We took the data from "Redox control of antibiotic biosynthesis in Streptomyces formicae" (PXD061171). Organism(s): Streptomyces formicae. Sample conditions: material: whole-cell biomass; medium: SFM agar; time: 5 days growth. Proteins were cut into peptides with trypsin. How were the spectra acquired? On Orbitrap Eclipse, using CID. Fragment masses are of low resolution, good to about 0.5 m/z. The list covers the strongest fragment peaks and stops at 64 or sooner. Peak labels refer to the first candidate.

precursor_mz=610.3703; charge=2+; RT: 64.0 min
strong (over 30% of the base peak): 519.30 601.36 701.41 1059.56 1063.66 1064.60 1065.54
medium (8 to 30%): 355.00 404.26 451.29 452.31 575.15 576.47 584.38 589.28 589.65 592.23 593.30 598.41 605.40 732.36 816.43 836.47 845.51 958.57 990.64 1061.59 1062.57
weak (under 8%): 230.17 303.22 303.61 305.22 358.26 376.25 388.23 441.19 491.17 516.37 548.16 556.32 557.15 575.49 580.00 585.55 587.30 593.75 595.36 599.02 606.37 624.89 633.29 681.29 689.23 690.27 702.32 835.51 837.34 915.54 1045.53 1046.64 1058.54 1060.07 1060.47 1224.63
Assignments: 587.30 y5, 701.41 y7 +GG, 816.43 y8 +D, 404.26 b1 +(tmtpro)-V, 519.30 b2 +D, 576.47 b3 +G, 633.29 b4 +G, 732.36 b5 +V, 845.51 b6 +L, 958.57 b7 +L, 1045.53 b8 +S, 358.26 y3-NH3, 376.25 a1, 601.36 prec-H2O++, 702.32 y7 iso1
Shortlist:
* (tmtpro)-VDGGVLLSR, very high
Modified residues: a TMTpro tag on the N-terminus
Elemental formula: C47[13C]7H95N13[15N]2O16
Error: +0.3 ppm
Explained intensity: 39%
Backbone bonds with an ion: 8 of 8
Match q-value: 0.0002
Protein match: AAA+ ATPase domain-containing protein (KY5_5107c, A0A291QFB1)
Organism: Streptomyces formicae
Precursor neutral mass: 1218.726 Da
Residues the ladder does not order: none